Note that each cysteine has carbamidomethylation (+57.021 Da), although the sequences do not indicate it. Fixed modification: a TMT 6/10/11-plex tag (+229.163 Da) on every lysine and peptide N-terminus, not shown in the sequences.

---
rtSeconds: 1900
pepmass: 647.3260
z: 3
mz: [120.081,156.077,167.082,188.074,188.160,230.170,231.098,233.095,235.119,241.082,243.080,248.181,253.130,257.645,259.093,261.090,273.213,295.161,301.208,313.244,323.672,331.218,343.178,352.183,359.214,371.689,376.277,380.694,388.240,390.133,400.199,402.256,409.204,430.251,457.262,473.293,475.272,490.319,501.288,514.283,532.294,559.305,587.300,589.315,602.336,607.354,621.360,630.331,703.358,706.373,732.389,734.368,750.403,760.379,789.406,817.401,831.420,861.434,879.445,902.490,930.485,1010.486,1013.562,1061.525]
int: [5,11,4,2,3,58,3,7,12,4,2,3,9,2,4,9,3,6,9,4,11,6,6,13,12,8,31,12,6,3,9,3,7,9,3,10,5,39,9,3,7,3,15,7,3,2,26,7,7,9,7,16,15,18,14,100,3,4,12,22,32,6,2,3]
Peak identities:
376.277	y1
490.319	y2
621.360	y3
750.403	y4
879.445	y5
1010.486	y6
301.208	b1
388.240	b2
475.272	b3
532.294	b4
589.315	b5
703.358	b7
760.379	b8
817.401	b9
930.485	b10
1061.525	b11
473.293	y2-NH3
732.389	y4-H2O
861.434	y5-H2O
457.262	b3-H2O
514.283	b4-H2O
273.213	a1
789.406	a9
902.490	a10
231.098	internal EE-CO
233.095	internal ME-CO
241.082	internal EE-H2O
243.080	internal ME-H2O
259.093	internal EE
261.090	internal ME
390.133	internal MEE
230.170	whole tag
Plausible peptides:
#1 ASSGGGGGGLMEEMNK	99%
Modified residues: only the fixed ones; Molecular formula: C73[13C]8H136N20[15N]2O28S2; Calculated monoisotopic mass: 1938.9545 Da; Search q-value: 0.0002; Residues the ladder does not order: none

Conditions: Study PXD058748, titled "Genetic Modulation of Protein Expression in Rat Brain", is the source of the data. The sample was prepared from Rattus norvegicus. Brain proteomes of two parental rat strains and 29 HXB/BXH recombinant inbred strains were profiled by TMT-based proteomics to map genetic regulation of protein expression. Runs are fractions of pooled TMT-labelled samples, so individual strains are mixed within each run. Recorded for this sample: material: whole brain. Proteolysis: trypsin. The peptide ions were fragmented by HCD; the mass spectrometer was Orbitrap Fusion.